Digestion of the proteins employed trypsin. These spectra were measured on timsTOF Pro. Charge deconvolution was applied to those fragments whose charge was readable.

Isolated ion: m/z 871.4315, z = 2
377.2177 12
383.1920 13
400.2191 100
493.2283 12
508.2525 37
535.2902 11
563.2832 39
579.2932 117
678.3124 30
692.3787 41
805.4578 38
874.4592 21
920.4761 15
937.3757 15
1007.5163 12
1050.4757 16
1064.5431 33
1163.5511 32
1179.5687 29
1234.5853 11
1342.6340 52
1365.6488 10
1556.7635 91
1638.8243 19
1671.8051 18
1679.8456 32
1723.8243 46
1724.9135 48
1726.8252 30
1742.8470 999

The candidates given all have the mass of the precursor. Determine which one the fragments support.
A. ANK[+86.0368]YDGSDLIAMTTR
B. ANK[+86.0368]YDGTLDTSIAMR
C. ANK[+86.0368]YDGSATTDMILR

Candidate A.

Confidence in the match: 85%
Identified fragments: y3 (377.2177), y4 (508.2525), y5 (579.2932), y6 (692.3787), y7 (805.4578), y8 (920.4761), y9 (1007.5163), y10 (1064.5431), y11 (1179.5687), y12 (1342.6340), y13 (1556.7635), b3 (400.2191), b4 (563.2832), b5 (678.3124), b8 (937.3757), b9 (1050.4757), b10 (1163.5511), b11 (1234.5853), b12 (1365.6488), b3-NH3 (383.1920), a4 (535.2902), int K[+86.0368]YD (493.2283)